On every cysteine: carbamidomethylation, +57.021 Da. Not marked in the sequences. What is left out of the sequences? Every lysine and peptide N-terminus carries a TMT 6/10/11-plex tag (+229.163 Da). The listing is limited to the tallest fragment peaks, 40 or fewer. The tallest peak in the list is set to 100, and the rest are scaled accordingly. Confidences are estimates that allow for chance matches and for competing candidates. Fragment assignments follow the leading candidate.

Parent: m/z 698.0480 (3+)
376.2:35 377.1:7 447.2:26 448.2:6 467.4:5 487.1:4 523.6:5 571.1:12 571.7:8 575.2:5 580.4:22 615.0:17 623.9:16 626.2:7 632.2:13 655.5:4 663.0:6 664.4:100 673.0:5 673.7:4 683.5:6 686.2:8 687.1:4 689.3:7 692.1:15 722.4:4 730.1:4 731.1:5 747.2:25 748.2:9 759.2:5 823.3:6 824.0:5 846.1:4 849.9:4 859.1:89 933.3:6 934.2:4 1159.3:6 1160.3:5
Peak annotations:
376.2	y1
447.2	y2
575.2	y3
632.2	y4
747.2	y5
846.1	y6
933.3	y7
1159.3	b10
580.4	b10++
623.9	b11++
759.2	b14++
823.3	b15++
859.1	b16++
571.1	b10-H2O++
664.4	b12-H2O++
849.9	b16-H2O++
692.1	prec-H2O+++
377.1	y1 iso1
448.2	y2 iso1
748.2	y5 iso1
934.2	y7 iso1
1160.3	b10 iso1
Suggested sequence: VNTAGASDTLSVN[+0.9840]GQAK (confidence 98%)
PTMs: deamidation on N13
Calculated monoisotopic mass: 2091.1214 Da
Mass error: +0.4 ppm
Explained intensity: 79%
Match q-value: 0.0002
From protein: Golgi resident protein GCP60 (Acbd3, Q8BMP6)
Protein positions: 320-336
Organism: Mus musculus
Order taken from the database: V1-L10

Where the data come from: Species sampled: Mus musculus. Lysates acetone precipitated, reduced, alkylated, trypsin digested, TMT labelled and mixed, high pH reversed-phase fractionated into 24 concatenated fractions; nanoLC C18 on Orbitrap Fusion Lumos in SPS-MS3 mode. Proteins were digested with trypsin. Fragmentation was done with CID. Expect fragment mass errors of up to 0.5 m/z.